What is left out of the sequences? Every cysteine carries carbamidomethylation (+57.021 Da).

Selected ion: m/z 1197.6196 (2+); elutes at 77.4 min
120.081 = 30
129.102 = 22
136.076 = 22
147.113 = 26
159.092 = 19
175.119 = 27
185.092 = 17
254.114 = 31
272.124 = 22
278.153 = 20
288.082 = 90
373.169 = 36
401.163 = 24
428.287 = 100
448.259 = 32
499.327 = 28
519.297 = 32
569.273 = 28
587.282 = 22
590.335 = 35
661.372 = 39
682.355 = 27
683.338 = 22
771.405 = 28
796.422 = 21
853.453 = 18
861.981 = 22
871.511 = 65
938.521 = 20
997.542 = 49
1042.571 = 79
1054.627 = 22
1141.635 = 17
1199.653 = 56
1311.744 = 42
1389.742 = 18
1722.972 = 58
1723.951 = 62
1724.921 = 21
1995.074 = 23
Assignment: DGDIPSSPSGGLLGVGNPIAAAGLMK, secure, 99%
Molecular formula: C103H172N28O35S
Intensity explained: 55%
Neutral mass: 2393.225 Da
Annotated peaks: {"b3": 288.082, "y11": 1042.571, "y9": 871.511, "y19": 1722.972, "y22^2": 997.542, "y14": 1311.744, "y7": 661.372, "a4": 373.169, "y6": 590.335, "y4": 448.259, "y5": 519.297, "internal PSS-18": 254.114, "y1": 147.113, "b4": 401.163, "y1-18": 129.102, "y19^2": 861.981, "internal PSS": 272.124, "y2": 278.153, "internal PS": 185.092, "y12": 1141.635}

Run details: The sample: organism: Metallosphaera javensis; material: whole cells; treatment: none (host monoculture). Enzyme used for proteolysis: trypsin. Instrument: Orbitrap Exploris 480, HCD.